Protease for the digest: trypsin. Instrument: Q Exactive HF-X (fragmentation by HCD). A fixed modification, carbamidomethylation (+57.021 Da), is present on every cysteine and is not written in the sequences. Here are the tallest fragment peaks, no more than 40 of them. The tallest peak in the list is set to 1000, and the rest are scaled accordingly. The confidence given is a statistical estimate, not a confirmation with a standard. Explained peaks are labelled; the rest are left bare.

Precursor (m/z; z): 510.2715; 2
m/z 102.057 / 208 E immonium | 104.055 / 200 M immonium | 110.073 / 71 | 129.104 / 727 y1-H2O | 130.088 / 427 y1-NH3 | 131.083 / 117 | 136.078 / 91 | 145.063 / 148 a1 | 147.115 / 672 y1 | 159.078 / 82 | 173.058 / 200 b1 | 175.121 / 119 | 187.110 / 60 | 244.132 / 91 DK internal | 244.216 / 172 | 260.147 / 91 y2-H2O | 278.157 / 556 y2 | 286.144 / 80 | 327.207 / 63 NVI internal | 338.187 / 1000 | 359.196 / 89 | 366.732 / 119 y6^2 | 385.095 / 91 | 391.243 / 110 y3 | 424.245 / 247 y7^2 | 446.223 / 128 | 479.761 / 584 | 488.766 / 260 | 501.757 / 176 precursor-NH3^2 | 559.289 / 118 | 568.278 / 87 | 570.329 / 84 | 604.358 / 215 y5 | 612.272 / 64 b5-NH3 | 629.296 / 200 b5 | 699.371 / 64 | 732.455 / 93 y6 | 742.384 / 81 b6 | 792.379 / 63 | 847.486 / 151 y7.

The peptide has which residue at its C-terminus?
Lysine, i.e. K.

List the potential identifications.
[Carbamyl]-EDKNVIMK
Certainty: 0.90

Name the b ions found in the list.
b1, b5 and b6.

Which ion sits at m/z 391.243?
m/z 391.243 corresponds to y3, i.e. the last 3 residues (IMK), charge 1+.

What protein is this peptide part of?
Small ribosomal subunit protein uS15 (rpsO, A0A2R8A0S9, Carnobacterium divergens), residues 6 to 13.